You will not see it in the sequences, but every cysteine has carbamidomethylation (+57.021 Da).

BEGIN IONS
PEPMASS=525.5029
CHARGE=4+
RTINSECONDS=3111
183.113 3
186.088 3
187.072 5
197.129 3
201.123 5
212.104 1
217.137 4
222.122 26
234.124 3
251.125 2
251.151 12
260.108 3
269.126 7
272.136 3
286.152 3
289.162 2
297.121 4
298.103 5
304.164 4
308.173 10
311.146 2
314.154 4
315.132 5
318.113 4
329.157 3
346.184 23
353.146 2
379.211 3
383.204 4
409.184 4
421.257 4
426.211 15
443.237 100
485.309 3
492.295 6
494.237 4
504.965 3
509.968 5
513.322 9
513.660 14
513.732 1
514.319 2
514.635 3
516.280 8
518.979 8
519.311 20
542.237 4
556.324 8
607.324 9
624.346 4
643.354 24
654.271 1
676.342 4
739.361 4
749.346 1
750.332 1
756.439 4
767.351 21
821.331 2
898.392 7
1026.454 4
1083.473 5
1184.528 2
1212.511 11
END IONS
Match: IHGLADCMQGEMISLPGNR
Conf.: almost certain
PTMs: only the fixed ones
Molecular formula: C86H143N27O28S3
Precursor error: +3.2 ppm
Backbone bonds with an ion: 16 of 18
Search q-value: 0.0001
Order not fixed by the main ion series: I1-H2, N18-R19
Fragment matches: 183.113 internal IS-H2O | 186.088 internal QG | 187.072 internal AD | 201.123 internal IS | 222.122 y4²⁺ | 251.151 b2 | 260.108 internal MQ | 269.126 internal PGN | 272.136 y2-NH3 | 289.162 y2 | 297.121 internal QGE-H2O | 304.164 b6²⁺ | 308.173 b3 | 315.132 internal QGE | 318.113 internal GEM | 329.157 y3-NH3 | 346.184 y3 | 379.211 internal HGLA | 421.257 b4 | 426.211 y4-NH3 | 443.237 y4 | 492.295 b5 | 513.732 b9²⁺ | 542.237 b10²⁺ | 556.324 y5 | 607.324 b6 | 643.354 y6 | 739.361 a7 | 749.346 b7-H2O | 756.439 y7 | 767.351 b7 | 898.392 b8 | 1026.454 b9 | 1083.473 b10 | 1184.528 a11 | 1212.511 b11

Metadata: The sample: organism: Escherichia coli prey with Bdellovibrio bacteriovorus predator; strain: B. bacteriovorus HD100 Δbd0875 on E. coli S17-1; material: empty bdelloplasts enriched by Percoll gradient; genotype: predator deletion of bd0875 (MIDAS adhesin). Proteins were digested with trypsin. Precursors were fragmented using HCD; instrument: Q Exactive.